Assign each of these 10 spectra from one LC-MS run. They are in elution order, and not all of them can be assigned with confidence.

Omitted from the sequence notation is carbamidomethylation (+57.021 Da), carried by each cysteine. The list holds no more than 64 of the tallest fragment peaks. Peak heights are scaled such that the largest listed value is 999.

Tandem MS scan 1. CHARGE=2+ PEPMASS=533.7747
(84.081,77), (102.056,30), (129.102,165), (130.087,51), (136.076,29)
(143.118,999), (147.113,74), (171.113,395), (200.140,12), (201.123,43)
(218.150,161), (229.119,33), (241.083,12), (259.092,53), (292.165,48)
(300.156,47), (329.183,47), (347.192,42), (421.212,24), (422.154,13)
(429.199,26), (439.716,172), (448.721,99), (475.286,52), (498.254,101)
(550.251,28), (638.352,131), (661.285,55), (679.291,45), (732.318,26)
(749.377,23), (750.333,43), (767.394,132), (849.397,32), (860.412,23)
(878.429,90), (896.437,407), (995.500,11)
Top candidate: unidentified

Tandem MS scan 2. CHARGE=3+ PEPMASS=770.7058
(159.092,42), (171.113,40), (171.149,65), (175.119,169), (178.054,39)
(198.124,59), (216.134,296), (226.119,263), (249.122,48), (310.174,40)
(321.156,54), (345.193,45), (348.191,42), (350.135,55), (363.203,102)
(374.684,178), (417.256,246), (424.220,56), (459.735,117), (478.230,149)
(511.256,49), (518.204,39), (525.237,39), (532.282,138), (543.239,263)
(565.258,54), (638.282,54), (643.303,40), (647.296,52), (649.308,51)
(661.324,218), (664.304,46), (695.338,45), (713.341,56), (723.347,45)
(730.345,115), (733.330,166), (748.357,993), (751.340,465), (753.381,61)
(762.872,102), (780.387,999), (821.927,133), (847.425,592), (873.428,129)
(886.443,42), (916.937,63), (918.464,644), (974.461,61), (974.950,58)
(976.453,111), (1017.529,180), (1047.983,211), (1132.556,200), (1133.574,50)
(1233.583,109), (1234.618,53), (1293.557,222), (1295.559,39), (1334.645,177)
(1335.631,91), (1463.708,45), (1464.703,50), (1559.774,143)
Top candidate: SKFDSWPQSTN(deam)VAVTEDGRGK
P(correct): 0.80
Marked peaks: {"159.09": "imm W", "171.11": "VA internal", "198.12": "b2-H2O", "216.13": "b2", "226.12": "PQ internal", "345.19": "b3-H2O", "350.14": "FDS internal", "363.20": "b3", "417.26": "y4", "478.23": "b4", "532.28": "y5", "565.26": "b5", "661.32": "y6", "723.35": "y14-NH3++", "733.33": "b6-H2O", "751.34": "b6", "780.39": "y15++", "873.43": "y16++", "916.94": "y17++", "974.46": "y18++", "976.45": "b8", "1047.98": "y19++", "1334.65": "y13", "1559.77": "y15"}

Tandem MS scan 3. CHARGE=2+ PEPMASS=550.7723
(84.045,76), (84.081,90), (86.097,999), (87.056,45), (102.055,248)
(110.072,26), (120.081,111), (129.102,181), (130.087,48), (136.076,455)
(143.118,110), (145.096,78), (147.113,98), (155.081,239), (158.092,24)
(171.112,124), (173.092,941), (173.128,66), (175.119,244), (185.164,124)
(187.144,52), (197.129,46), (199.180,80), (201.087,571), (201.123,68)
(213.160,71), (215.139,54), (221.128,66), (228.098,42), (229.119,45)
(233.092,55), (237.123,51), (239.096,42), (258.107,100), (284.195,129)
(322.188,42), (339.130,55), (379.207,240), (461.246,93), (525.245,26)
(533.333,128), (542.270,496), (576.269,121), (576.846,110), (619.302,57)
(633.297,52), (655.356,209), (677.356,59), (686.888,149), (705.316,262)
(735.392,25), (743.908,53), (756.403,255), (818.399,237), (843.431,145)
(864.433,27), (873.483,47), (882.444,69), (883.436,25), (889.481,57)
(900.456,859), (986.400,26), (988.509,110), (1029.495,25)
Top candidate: AEGSTLYGFR
P(correct): 0.99
Marked peaks: {"84.05": "imm E-H2O", "86.10": "imm L/I", "102.06": "imm E", "120.08": "imm F", "136.08": "imm Y", "158.09": "y1-NH3", "173.09": "a2", "175.12": "y1", "187.14": "TL-CO internal", "197.13": "TL-H2O internal", "201.09": "b2", "215.14": "TL internal", "258.11": "b3", "322.19": "y2", "379.21": "y3", "525.25": "y4-NH3", "542.27": "y4", "655.36": "y5", "756.40": "y6", "843.43": "y7", "882.44": "y8-H2O", "883.44": "y8-NH3", "900.46": "y8", "1029.50": "y9"}

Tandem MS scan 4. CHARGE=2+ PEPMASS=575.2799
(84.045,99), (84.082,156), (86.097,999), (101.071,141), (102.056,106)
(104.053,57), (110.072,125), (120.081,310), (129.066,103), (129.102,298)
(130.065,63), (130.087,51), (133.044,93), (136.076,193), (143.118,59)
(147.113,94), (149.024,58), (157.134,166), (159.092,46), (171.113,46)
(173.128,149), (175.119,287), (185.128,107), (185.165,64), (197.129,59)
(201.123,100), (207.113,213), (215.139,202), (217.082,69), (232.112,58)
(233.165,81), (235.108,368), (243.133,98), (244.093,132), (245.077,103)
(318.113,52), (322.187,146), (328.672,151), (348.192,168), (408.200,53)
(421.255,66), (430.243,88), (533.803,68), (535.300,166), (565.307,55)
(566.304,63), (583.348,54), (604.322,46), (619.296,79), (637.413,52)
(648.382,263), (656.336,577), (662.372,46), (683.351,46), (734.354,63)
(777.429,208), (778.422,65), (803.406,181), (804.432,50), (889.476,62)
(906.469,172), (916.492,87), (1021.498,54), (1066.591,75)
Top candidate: AGDEQ(deam)LNVFR
P(correct): 0.99
Marked peaks: {"84.05": "imm E-H2O", "86.10": "imm L/I", "101.07": "a2", "102.06": "imm E", "120.08": "imm F", "129.07": "b2", "175.12": "y1", "244.09": "b3", "322.19": "y2", "421.26": "y3", "535.30": "y4", "648.38": "y5", "777.43": "y6", "906.47": "y7", "1021.50": "y8"}

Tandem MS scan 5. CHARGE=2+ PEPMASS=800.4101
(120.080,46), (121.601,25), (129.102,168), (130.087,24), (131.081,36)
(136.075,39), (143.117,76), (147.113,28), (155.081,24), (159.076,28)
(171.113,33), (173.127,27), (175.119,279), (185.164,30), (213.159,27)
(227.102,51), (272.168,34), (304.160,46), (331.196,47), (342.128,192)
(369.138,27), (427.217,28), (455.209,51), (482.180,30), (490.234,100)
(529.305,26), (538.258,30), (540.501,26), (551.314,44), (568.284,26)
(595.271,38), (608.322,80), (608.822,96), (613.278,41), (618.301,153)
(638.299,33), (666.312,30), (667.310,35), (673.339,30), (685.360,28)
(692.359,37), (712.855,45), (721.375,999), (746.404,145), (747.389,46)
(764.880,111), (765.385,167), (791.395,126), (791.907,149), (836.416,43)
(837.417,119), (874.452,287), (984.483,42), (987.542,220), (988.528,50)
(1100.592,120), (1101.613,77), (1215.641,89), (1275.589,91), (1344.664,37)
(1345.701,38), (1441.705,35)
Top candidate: unidentified

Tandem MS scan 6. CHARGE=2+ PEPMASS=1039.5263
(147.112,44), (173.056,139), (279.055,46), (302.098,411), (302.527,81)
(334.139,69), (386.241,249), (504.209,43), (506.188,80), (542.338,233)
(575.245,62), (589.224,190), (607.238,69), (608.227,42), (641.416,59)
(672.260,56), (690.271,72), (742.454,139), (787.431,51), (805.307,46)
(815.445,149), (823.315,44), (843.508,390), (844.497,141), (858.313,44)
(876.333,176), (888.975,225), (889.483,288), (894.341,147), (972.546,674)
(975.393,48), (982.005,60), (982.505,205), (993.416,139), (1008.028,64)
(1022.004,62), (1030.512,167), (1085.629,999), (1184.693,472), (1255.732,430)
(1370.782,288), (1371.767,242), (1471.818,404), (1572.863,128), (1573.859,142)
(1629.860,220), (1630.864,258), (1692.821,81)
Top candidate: DGEFGISDAVTEITVRPAAK selected as M+2
P(correct): 0.90
Marked peaks: {"147.11": "y1", "173.06": "b2", "302.10": "b3", "334.14": "GEF internal", "386.24": "y4", "506.19": "b5", "542.34": "y5", "641.42": "y6", "742.45": "y7", "1085.63": "y10", "1184.69": "y11", "1255.73": "y12", "1370.78": "y13"}

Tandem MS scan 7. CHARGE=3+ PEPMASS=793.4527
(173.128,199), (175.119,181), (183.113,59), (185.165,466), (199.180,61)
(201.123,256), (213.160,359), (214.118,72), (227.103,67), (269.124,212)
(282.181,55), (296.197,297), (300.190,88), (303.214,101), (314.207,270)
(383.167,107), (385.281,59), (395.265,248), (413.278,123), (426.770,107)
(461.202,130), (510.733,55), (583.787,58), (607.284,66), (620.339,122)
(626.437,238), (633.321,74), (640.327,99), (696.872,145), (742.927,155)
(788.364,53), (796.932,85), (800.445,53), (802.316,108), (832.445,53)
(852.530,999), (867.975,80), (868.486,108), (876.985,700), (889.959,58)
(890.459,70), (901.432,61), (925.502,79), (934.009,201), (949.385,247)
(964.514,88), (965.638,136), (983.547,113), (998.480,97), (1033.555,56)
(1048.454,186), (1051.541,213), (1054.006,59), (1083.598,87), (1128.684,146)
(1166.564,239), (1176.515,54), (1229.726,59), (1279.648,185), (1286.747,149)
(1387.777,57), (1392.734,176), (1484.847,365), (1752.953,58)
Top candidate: no peptide assigned

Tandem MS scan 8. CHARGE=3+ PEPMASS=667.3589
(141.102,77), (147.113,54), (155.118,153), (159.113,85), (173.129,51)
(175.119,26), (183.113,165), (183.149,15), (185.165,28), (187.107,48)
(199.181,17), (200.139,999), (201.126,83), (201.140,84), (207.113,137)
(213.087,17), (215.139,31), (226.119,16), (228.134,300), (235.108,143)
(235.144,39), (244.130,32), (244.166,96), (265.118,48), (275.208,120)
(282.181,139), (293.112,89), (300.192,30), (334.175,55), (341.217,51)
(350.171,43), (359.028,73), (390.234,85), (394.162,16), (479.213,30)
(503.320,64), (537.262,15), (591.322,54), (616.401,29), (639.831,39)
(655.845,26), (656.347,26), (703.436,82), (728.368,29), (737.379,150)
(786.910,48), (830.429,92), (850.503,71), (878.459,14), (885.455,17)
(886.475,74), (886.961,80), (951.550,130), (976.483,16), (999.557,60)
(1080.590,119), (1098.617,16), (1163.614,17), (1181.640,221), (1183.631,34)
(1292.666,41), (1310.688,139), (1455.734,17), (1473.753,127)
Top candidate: unknown

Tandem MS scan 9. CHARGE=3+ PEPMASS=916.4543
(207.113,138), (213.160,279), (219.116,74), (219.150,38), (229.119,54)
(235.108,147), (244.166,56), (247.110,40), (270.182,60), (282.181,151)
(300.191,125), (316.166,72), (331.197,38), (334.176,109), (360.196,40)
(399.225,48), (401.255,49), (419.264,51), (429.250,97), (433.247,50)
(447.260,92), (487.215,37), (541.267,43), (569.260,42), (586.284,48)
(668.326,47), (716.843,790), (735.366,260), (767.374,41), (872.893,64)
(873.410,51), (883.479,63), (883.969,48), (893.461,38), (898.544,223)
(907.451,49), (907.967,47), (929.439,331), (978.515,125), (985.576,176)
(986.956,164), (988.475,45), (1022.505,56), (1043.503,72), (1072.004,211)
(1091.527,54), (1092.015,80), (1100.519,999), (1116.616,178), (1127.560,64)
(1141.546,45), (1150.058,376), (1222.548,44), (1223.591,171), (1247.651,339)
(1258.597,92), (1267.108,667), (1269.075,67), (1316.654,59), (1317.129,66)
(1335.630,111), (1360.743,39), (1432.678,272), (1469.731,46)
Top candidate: IVSFVGGIDLCDGRYDTAFHSLFR selected as M+2
P(correct): 0.99
Marked peaks: {"207.11": "SF-CO internal", "213.16": "b2", "229.12": "ID internal", "235.11": "SF internal", "282.18": "b3-H2O", "300.19": "b3", "316.17": "VSF-H2O internal", "334.18": "VSF internal", "399.23": "GIDL internal", "419.26": "a4", "429.25": "b4-H2O", "433.25": "VSFV internal", "447.26": "b4", "735.37": "y12++", "872.89": "y14++", "929.44": "y15++", "978.52": "y8", "986.96": "y16++", "1043.50": "y17++", "1072.00": "y18++", "1091.53": "y19-H2O++", "1092.02": "y19-NH3++", "1100.52": "y19++", "1141.55": "y20-NH3++", "1150.06": "y20++", "1223.59": "y21++", "1258.60": "b12-H2O", "1267.11": "y22++", "1316.65": "y23++", "1469.73": "y12"}

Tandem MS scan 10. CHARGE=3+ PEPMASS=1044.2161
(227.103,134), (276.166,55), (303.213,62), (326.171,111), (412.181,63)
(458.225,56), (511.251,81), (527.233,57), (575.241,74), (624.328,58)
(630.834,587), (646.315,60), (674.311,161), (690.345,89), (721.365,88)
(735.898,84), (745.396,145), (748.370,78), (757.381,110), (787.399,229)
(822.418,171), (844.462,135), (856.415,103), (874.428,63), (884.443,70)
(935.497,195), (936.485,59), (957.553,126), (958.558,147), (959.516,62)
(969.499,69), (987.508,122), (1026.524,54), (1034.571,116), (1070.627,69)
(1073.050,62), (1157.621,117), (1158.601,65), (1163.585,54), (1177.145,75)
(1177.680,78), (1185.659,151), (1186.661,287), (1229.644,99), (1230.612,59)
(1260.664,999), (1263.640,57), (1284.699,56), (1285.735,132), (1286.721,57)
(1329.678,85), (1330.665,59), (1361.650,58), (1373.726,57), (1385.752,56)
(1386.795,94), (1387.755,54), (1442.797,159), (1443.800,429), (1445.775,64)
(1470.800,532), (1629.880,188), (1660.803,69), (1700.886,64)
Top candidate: no peptide assigned

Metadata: Protein digestion was performed with trypsin. Spectra from Q Exactive HF.